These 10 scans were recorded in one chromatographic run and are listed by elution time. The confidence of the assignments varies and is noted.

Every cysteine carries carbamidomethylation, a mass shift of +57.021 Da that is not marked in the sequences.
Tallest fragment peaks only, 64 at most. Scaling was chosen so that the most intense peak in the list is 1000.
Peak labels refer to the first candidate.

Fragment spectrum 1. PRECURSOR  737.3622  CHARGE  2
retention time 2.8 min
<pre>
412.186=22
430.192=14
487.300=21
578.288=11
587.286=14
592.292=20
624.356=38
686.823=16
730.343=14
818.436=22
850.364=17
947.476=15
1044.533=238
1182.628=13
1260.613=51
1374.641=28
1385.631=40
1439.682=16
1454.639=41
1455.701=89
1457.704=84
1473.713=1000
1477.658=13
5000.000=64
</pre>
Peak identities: 487.300 y4, 624.356 y5 +H, 818.436 y7 +GH, 947.476 y8 +E, 1044.533 y9 +P, 587.286 y10(2+) +E, 1260.613 y11 +S, 1374.641 y12 +N, 430.192 b4, 850.364 b8, 578.288 y10-H2O(2+), 412.186 b4-H2O, 1473.713 p
Candidate peptides:
1. VNSEPEGHHQAIR [confident, 99%]
Intensity explained: 78%
Neutral mass: 1472.710 Da

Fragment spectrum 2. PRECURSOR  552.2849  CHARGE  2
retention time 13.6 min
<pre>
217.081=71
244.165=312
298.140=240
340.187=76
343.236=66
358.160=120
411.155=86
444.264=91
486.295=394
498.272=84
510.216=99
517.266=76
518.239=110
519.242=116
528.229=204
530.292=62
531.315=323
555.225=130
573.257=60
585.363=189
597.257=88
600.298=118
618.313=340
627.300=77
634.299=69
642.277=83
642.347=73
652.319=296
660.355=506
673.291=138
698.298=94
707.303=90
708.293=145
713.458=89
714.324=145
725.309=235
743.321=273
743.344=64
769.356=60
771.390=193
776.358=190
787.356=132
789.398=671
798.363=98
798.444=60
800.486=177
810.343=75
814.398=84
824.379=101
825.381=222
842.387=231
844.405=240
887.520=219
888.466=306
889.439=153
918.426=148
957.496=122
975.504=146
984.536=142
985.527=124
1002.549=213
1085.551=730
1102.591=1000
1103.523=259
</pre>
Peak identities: 244.165 y2 +PK, 343.236 y3 +V, 531.315 y5 +ST, 660.355 y6 +E, 789.398 y7 +E, 888.466 y8 +V, 975.504 y9 +S, 573.257 b5, 642.347 y6-H2O, 771.390 y7-H2O, 957.496 y9-H2O, 298.140 b3-NH3, 642.277 b6-H2O, 743.321 b7-H2O, 842.387 b8-H2O, 358.160 int(VEE)
Candidate peptides:
1. QSVEESTVPK [confident, 99%]
Intensity explained: 31%
Neutral mass: 1102.555 Da
Another precursor seems to contribute: TDSSKVPEIK (2+, m/z 552.30): 217.081 b2, 486.295 y4, 519.242 b5, 585.363 y5, 618.313 b6, 713.458 y6, 800.486 y7, 844.405 b8, 887.520 y8, 1002.549 y9

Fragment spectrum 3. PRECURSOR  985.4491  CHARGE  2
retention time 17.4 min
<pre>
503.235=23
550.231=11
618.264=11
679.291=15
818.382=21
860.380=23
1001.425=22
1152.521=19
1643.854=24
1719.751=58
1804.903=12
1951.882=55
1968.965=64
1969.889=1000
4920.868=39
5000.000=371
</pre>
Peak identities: 1152.521 y9, 1719.751 y14, 860.380 y14(2+), 503.235 b4, 618.264 b5 +D, 818.382 b7 +TV, 1969.889 p
Candidate peptides:
1. HIHDDTVPEYDDETKR [probable, 90%]
Intensity explained: 65%
Neutral mass: 1968.884 Da

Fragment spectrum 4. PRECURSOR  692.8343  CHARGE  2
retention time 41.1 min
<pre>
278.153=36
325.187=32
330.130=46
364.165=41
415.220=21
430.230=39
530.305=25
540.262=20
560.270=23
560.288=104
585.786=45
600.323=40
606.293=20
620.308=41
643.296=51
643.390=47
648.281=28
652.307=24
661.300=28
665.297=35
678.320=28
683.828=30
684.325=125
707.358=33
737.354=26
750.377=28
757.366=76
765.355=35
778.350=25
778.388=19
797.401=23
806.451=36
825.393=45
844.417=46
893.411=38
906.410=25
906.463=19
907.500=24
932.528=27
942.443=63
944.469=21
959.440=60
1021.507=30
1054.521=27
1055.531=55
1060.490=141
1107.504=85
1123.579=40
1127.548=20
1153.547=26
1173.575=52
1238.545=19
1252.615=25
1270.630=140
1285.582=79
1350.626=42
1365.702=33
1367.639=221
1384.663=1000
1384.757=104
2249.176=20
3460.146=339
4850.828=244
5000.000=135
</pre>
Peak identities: 364.165 y3 +GCK, 560.288 y5 +PV, 707.358 y6 +F, 844.417 y7 +H, 959.440 y8 +D, 1060.490 y9 +T, 1173.575 y10 +I, 1270.630 y11 +P, 325.187 b3 +NPI, 678.320 b6 +TDH, 825.393 b7 +F, 1021.507 b9 +PV, 1252.615 y11-H2O, 661.300 b6-NH3, 797.401 a7, 683.828 p-H2O(2+), 684.325 p-NH3(2+), 1384.663 p
Candidate peptides:
1. NPITDHFPVGCK [confident, 99%]
Intensity explained: 44%
Neutral mass: 1383.654 Da

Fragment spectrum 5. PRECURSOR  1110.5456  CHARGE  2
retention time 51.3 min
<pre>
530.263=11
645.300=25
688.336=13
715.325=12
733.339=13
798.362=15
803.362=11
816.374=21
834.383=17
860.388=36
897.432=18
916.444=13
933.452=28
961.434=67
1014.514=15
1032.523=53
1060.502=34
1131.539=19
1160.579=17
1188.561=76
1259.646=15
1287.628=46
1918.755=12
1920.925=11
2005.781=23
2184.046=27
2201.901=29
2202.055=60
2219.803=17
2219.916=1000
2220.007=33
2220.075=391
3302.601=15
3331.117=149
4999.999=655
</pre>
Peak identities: 688.336 y6, 803.362 y7 +D, 860.388 y8 +G, 961.434 y9 +T, 1060.502 y10 +V, 1131.539 y11 +A, 1188.561 y12 +G, 1287.628 y13 +V, 1920.925 y20, 733.339 b8, 834.383 b9 +T, 933.452 b10 +V, 1032.523 b11 +V, 1160.579 b13 +GA, 1259.646 b14 +V, 715.325 b8-H2O, 816.374 b9-H2O, 1014.514 b11-H2O, 2220.075 p
Candidate peptides:
1. EAVSSATSTVVGAVTGDNNANQK [confident, 99%]
Intensity explained: 30%
Neutral mass: 2219.077 Da

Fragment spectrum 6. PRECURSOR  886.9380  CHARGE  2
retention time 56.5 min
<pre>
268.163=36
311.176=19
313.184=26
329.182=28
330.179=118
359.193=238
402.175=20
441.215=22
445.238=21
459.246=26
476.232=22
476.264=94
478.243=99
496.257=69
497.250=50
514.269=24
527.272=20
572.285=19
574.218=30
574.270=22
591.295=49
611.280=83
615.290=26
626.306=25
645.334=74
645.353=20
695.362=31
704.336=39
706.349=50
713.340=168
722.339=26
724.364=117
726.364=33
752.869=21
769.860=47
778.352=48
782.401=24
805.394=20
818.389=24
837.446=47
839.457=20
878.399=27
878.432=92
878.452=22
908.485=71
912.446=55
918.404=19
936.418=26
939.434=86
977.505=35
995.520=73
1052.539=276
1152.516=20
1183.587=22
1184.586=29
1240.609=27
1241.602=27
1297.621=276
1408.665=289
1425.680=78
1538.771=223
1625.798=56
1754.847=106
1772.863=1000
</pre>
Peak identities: 359.193 y3 +PDK, 496.257 y4 +H, 611.280 y5 +D, 724.364 y6 +L, 837.446 y7 +L, 908.485 y8 +A, 995.520 y9 +S, 1052.539 y10 +G, 1183.587 y11 +M, 1240.609 y12 +G, 1297.621 y13 +G, 1425.680 y14 +Q, 713.340 y14(2+), 1538.771 y15 +L, 1625.798 y16 +S, 778.352 b8, 936.418 b10 +SA, 478.243 y4-H2O, 706.349 y6-H2O, 977.505 y9-H2O, 1408.665 y14-NH3, 704.336 y14-H2O(2+), 330.179 b3-H2O, 572.285 b6-H2O, 918.404 b10-H2O, 878.432 p-NH3(2+), 1772.863 p, 329.182 int(SLQ), 1184.586 y11 M+1, 1241.602 y12 M+1
Candidate peptides:
1. FSLQGGMGSALLDHPDK [possible, 50%]
2. FSIQGGMGSALLDHPDK [possible, 50%]
Mass alone cannot separate the I and L versions.
Neutral mass: 1771.861 Da

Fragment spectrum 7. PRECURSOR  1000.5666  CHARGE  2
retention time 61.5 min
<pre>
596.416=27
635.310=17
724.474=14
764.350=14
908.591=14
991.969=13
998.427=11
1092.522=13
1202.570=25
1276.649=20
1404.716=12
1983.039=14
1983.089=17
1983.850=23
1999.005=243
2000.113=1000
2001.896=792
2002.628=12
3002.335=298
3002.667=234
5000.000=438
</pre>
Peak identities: 635.310 y6, 764.350 y7 +E, 1092.522 y11, 1276.649 y13 +AL, 1404.716 y14 +Q, 596.416 b5, 724.474 b6 +Q, 908.591 b8 +AL, 2000.113 p
Candidate peptides:
1. KLLQLQALSAAVESTGQSR [probable, 90%]
Intensity explained: 35%
Neutral mass: 1999.119 Da

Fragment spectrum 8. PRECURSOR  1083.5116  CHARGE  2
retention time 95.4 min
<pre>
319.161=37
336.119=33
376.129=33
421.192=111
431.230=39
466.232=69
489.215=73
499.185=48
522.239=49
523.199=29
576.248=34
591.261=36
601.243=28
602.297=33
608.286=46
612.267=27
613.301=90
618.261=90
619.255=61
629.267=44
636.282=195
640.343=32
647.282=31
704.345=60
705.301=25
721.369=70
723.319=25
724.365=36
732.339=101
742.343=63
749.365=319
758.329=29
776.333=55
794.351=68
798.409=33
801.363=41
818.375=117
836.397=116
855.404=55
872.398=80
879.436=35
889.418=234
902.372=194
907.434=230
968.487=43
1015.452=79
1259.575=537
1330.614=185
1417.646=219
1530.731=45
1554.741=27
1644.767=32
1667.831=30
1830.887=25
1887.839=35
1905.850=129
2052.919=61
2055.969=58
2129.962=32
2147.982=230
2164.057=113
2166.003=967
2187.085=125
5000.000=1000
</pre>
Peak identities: 319.161 y3 +GDK, 466.232 y4 +F, 613.301 y5 +F, 742.343 y6 +E, 902.372 y7 +C, 1015.452 y8 +I, 1259.575 y10 +PF, 1330.614 y11 +A, 1417.646 y12 +S, 1530.731 y13 +L, 1644.767 y14 +N, 1905.850 y16 +CT, 2052.919 y17 +F, 421.192 b3 +IFC, 522.239 b4 +T, 636.282 b5 +N, 749.365 b6 +L, 836.397 b7 +S, 907.434 b8 +A, 619.255 b5-NH3, 732.339 b6-NH3, 889.418 b8-H2O, 1887.839 b16-NH3, 608.286 a5, 721.369 a6, 879.436 a8, 2166.003 p, 376.129 int(CTN), 489.215 int(CTNL), 523.199 int(FCTN), 647.282 int(PFICE), 794.351 int(PFICEF)
Candidate peptides:
1. IFCTNLSAPFICEFFGDK [confident, 99%]
Intensity explained: 63%
Neutral mass: 2165.009 Da

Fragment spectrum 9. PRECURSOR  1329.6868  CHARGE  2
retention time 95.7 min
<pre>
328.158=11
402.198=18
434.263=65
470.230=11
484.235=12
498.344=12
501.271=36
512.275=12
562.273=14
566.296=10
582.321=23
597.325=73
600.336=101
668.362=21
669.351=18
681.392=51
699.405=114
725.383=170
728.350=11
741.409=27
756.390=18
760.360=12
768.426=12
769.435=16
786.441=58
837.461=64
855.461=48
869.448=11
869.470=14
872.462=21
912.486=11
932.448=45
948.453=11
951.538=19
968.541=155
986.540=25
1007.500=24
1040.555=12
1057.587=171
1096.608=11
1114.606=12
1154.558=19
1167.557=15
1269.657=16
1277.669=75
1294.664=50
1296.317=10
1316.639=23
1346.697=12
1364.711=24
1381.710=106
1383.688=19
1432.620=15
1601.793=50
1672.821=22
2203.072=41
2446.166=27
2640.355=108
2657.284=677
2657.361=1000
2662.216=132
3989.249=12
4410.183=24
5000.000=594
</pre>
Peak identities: 1381.710 y13, 1601.793 y15 +GY, 1672.821 y16 +A, 402.198 b4, 501.271 b5 +V, 600.336 b6 +V, 699.405 b7 +V, 786.441 b8 +S, 986.540 b10 +SI, 1057.587 b11 +A, 1114.606 b12 +G, 1277.669 b13 +Y, 484.235 b5-NH3, 582.321 b6-H2O, 681.392 b7-H2O, 768.426 b8-H2O, 855.461 b9-H2O, 968.541 b10-H2O, 1040.555 b11-NH3, 1096.608 b12-H2O
Candidate peptides:
1. NSSIVVVSSIAGYTPMDLIGAYSVSK [probable, 90%]
Intensity explained: 24%
Neutral mass: 2657.359 Da

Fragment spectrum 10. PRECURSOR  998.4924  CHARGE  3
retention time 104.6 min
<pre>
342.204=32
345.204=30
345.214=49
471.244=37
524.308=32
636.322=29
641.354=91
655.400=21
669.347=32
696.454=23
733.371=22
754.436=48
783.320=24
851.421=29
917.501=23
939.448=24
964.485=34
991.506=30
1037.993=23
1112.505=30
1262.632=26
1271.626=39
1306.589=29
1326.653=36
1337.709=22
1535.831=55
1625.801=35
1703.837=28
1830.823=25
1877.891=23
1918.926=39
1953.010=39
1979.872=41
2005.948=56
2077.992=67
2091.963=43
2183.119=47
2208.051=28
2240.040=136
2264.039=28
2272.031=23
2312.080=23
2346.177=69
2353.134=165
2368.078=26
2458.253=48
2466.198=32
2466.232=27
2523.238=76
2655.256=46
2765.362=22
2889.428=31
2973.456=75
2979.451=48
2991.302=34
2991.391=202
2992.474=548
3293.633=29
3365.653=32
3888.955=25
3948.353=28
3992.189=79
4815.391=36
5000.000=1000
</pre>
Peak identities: 1703.837 y13, 1918.926 y15 +SQ, 2005.948 y16 +S, 2240.040 y18 +YA, 2353.134 y19 +I, 2466.198 y20 +I, 2523.238 y21 +G, 1326.653 y22(2+) +E, 2765.362 y23 +I, 342.204 b3 +VEI, 471.244 b4 +E, 641.354 b6 +GI, 754.436 b7 +I, 917.501 b8 +Y
Candidate peptides:
1. VEIEGIIYASSQDVVHLWEVDIYCR [probable, 90%]
Intensity explained: 19%
Neutral mass: 2992.455 Da

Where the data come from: In terms of species, the sample is from Adineta vaga. The sample: material: whole animal soluble protein extract. Enzyme: trypsin. The experiment used timsTOF Pro as its mass spectrometer.